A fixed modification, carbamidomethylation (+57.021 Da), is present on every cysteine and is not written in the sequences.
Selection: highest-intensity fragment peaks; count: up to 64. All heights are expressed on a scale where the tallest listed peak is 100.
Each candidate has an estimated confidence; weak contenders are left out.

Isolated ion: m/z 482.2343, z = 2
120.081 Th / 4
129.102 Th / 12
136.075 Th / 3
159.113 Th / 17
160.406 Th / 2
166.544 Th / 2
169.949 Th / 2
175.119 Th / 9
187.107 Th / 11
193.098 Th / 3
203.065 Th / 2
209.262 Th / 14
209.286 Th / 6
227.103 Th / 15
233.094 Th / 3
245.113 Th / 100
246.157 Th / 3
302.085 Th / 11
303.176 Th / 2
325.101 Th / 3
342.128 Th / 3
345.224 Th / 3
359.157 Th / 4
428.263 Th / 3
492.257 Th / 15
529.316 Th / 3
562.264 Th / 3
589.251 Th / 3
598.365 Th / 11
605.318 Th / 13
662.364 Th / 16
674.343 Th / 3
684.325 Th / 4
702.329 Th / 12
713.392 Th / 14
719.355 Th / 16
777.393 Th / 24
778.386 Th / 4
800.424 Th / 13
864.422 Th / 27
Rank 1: KMTMINPE - 0.90
Modifications: none
Elemental formula: C40H70N10O13S2
Calculated monoisotopic mass: 962.4565 Da
Matched intensity: 39%
Order not fixed by the main ion series: K1-I5, P7-E8
Ion assignments:
mz,ion
227.103,y2-18
245.113,y2
342.128,y3-17
359.157,y3
605.318,b5
702.329,b6-17
719.355,b6
Likely interfering peptide: VSDGLM[Oxidation]VAR/2 at m/z 482.25, with y1 175.119, b2 187.107, y2 246.157, y3 345.224, y4 492.257, y6 662.364, y7 777.393, y8 864.422

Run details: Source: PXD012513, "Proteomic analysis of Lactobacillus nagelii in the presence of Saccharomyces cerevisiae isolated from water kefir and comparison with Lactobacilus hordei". Cultures TCA-precipitated, acetone washed, urea lysis with glass-bead disruption, DTT reduction, chloroacetamide alkylation, trypsin digestion, C18 desalting; nanoLC C18 120 min gradient on Q Exactive HF, data-dependent HCD, label-free. The sample: organism: Liquorilactobacillus hordei; strain: TMW 1.1822; material: whole culture cells; treatment: none (single culture); time: 10 hour; medium: water kefir medium. Peptides were generated by digestion with trypsin. Instrument used: Q Exactive HF. Fragmentation used: HCD.